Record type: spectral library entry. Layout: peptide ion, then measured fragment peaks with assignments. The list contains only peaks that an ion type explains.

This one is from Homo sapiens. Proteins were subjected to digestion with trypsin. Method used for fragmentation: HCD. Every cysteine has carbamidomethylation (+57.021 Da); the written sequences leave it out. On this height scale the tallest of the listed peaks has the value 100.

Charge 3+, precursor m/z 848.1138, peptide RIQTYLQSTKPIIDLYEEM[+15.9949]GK
101.071|5 [Imm-Q]
129.102|100 [y1-H2O]
136.076|13 [Imm-Y]
147.113|5 [y1]
183.149|22 [int PI-CO]
204.134|9 [y2]
211.144|17 [int PI]
212.139|5 [int TK-H2O]
230.150|13 [int TK]
287.171|6 [y3-CH4SO]
317.182|4 [int STK]
324.228|5 [int PII]
351.169|10 [y3]
398.251|5 [b3]
439.255|11 [int PIID]
480.212|8 [y4]
486.767|4 [b8-H2O 2+]
499.299|6 [b4]
545.256|4 [y5-CH4SO]
552.339|5 [int PIIDL]
609.255|7 [y5]
658.869|8 [b11 2+]
662.329|8 [y11 2+]
662.362|22 [b5]
708.320|6 [y6-CH4SO]
715.406|5 [b12 2+]
726.376|4 [y12 2+]
747.451|6 [a6]
772.318|12 [y6]
775.446|32 [b6]
821.403|7 [y7-CH4SO]
826.779|27 [precursor-CH4SO 3+]
829.466|10 [b14 2+]
842.439|6 [precursor-NH3 3+]
875.510|6 [a7]
885.402|10 [y7]
886.009|4 [b15 2+]
903.504|37 [b7]
936.430|11 [y8-CH4SO]
962.541|7 [a8]
972.526|8 [b8-H2O]
990.536|22 [b8]
1000.429|16 [y8]
1049.514|14 [y9-CH4SO]
1063.590|15 [a9]
1073.574|9 [b9-H2O]
1091.584|54 [b9]
1113.512|17 [y9]
1162.599|4 [y10-CH4SO]
1219.679|36 [b10]
1226.596|5 [y10]
1259.651|47 [y11-CH4SO]
1323.650|49 [y11]
Conf.: 99%

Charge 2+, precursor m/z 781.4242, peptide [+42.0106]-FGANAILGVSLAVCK
101.071|10 [int GA-CO]
120.081|37 [Imm-F]
129.065|7 [int GA]
129.102|36 [y1-H2O]
130.086|5 [y1-NH3]
133.043|5 [Imm-C(cam)]
147.112|17 [y1]
162.091|7 [a1]
186.086|9 [int AN]
190.086|11 [b1]
243.108|24 [int GAN]
247.106|44 [b2]
272.160|6 [int SLA]
299.172|5 [int NAI]
307.142|32 [y2]
314.145|6 [int GANA]
318.144|21 [b3]
406.211|14 [y3]
432.184|11 [b4]
477.248|13 [y4]
503.224|100 [b5]
677.361|16 [y6]
833.450|25 [y8]
946.535|26 [y9]
1059.614|5 [y10]
1060.613|5 [y10 isotope]
Conf.: 99%

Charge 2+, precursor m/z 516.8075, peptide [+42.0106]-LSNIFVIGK
120.081|94 [Imm-F]
128.107|100 [a1]
129.102|62 [y1-H2O]
130.086|23 [y1-NH3]
147.113|42 [y1]
156.101|57 [b1]
184.071|8 [int SN-H2O]
185.164|5 [int VI-CO]
186.124|9 [y2-H2O]
187.108|7 [y2-NH3]
200.139|7 [int NI-CO]
202.082|48 [int SN]
204.134|85 [y2]
213.159|8 [int VI]
219.148|6 [int FV-CO]
225.122|10 [b2-H2O]
228.136|5 [int NI]
233.163|5 [int IF-CO]
247.144|11 [int FV]
261.158|20 [int IF]
315.165|23 [int SNI]
317.218|50 [y3]
339.165|17 [b3-H2O]
357.176|11 [b3]
360.225|6 [int IFV]
375.202|17 [int NIF]
416.286|23 [y4]
462.232|5 [int SNIF]
470.260|8 [b4]
563.349|30 [y5]
676.433|11 [y6]
877.509|7 [y8]
Conf.: 99%